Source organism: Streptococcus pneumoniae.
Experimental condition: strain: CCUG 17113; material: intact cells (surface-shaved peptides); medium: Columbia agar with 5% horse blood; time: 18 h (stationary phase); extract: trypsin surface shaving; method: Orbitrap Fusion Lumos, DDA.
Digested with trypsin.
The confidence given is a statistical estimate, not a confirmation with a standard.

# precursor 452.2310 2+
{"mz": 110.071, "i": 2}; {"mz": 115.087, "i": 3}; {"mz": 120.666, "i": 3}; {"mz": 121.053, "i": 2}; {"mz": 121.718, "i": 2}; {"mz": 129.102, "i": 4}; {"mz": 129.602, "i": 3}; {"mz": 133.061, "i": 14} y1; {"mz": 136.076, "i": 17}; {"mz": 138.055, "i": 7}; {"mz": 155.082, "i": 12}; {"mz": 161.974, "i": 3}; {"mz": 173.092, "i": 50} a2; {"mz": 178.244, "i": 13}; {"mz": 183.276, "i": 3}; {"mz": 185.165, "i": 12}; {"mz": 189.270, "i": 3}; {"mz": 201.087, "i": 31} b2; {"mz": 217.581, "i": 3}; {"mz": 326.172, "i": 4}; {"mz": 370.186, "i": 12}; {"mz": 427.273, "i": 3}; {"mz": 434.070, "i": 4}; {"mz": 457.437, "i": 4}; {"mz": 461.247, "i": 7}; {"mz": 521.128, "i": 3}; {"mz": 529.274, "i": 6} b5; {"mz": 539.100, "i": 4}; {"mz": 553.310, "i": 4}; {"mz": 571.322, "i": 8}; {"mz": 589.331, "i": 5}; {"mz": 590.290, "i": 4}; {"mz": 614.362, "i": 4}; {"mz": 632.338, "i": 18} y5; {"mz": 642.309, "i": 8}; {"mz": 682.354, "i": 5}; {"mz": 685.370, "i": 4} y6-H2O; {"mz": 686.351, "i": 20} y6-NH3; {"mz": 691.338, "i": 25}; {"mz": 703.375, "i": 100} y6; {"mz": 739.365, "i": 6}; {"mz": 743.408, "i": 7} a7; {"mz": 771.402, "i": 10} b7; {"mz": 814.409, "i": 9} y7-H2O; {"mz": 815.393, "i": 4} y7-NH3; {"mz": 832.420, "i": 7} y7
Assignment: AEATRLEN, secure, 99%
Modifications: none; Monoisotopic mass: 902.4458 Da; Error: +1.9 ppm; Matched intensity: 58%; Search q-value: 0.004; Stretches of unproven order: T4-R5, L6-E7